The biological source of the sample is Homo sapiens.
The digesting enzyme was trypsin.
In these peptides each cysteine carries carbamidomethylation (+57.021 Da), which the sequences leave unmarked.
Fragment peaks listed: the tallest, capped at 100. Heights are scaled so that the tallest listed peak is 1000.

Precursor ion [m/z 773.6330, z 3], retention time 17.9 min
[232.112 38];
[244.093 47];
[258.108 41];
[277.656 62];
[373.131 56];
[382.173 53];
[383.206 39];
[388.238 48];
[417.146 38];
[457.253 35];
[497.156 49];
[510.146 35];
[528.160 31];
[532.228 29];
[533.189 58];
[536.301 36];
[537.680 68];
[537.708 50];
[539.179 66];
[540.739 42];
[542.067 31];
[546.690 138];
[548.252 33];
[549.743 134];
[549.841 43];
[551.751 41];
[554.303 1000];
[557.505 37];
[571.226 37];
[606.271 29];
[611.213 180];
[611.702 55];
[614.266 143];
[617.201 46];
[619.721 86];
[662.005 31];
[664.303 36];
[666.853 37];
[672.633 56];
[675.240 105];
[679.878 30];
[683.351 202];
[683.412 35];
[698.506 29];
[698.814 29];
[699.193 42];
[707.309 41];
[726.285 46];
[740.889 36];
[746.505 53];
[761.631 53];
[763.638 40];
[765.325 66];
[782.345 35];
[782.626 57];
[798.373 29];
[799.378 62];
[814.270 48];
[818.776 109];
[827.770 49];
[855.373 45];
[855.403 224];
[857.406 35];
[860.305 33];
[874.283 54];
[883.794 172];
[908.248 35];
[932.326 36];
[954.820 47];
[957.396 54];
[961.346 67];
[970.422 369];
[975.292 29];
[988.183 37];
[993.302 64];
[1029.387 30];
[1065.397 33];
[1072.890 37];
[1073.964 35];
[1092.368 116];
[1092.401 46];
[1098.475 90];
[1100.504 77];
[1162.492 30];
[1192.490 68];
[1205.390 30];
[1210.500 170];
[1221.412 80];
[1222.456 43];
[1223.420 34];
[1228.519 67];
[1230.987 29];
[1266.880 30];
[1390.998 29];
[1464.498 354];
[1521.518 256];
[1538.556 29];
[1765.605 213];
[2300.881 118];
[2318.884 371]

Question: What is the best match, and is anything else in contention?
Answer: M(ox)REDY(ph)DSVEQDGDEPGPQR, probability 99%

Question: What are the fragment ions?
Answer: 554.303 = y5, 2318.884 = prec, 970.422 = y9, 1464.498 = b11, 1521.518 = b12, 855.403 = y8, 1765.605 = b14, 683.351 = y6, 611.213 = b9++, 1210.500 = y11-NH3, 614.266 = y11++, 546.690 = b8++, 549.743 = y10++, 1092.368 = b8, 818.776 = b13++, 675.240 = b10++, 1098.475 = y10, 1221.412 = b9, 537.680 = b8-H2O++, 993.302 = b7, 277.656 = y5++, 874.283 = b14-H2O++, 497.156 = b7++, 244.093 = int QD, 540.739 = y10-H2O++, 258.108 = int EQ, 707.309 = y13++, 383.206 = y3-NH3, 1072.890 = b18++, 457.253 = y4, 798.373 = y7, 975.292 = b7-H2O

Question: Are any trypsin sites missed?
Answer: The missed-cleavage count is 1, with no cut after R2.

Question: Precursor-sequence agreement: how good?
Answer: The error is -1.0 ppm relative to the theoretical m/z of 773.6338.

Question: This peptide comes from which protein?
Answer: RNA-binding protein 8A (RBM8A, Q9Y5S9), residues 50 to 68.